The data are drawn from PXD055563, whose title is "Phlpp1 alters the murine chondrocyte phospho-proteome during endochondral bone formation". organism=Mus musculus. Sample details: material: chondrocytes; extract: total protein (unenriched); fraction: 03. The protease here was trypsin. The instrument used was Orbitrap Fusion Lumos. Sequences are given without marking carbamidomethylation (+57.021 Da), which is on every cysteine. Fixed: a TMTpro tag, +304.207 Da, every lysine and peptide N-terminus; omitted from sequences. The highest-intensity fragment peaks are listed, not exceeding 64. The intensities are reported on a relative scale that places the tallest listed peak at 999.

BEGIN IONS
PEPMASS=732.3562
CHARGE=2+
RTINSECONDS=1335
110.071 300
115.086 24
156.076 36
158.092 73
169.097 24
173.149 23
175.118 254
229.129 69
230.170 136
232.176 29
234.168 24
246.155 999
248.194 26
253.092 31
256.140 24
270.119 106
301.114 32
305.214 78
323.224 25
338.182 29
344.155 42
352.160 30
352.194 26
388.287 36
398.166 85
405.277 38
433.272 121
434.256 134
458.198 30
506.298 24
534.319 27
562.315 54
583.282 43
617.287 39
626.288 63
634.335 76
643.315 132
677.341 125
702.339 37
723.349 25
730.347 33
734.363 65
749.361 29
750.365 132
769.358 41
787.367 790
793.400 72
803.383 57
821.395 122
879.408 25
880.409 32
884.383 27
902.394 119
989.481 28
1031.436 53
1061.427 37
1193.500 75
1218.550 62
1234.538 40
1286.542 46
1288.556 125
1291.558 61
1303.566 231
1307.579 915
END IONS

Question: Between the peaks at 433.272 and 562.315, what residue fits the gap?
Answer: The difference is 129.043, which corresponds to glutamate (E), residue mass 129.043.

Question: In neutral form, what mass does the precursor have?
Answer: With 1.00728 as the proton mass, (m/z − 1.00728) × 2 = 1462.698 Da.

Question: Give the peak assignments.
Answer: y(1) = 175.118, y(2) = 246.155, y(7) = 643.315, y(8) = 730.347, y(9) = 787.367, y(10) = 902.394, y(11) = 1031.436, b(1) = 433.272, b(2) = 562.315, b(3) = 677.341, b(4) = 734.363, b(5) = 821.395, b(7) = 989.481, b(10) = 1218.550, y(1)-NH3 = 158.092, y(2)-NH3 = 229.129, y(3)-NH3 = 344.155, y(5)-NH3 = 458.198, y(7)-NH3 = 626.288, y(9)-H2O = 769.358, y(10)-H2O = 884.383, b(5)-H2O = 803.383, a(1) = 405.277, a(2) = 534.319, a(5) = 793.400, precursor-H2O(2+) = 723.349, internal PA = 169.097, internal AGGD = 301.114, internal PAGGD = 398.166, whole tag = 305.214

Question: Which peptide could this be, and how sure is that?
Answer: {"QEN(deam)GSPAGGDAR": "99%"}

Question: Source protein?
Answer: Acyl-CoA:lysophosphatidylglycerol acyltransferase 1 (Lpgat1, Q91YX5), residues 229 to 240.

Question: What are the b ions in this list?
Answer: b1, b2, b3, b4, b5, b7 and b10.

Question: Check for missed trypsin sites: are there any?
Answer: No site was missed.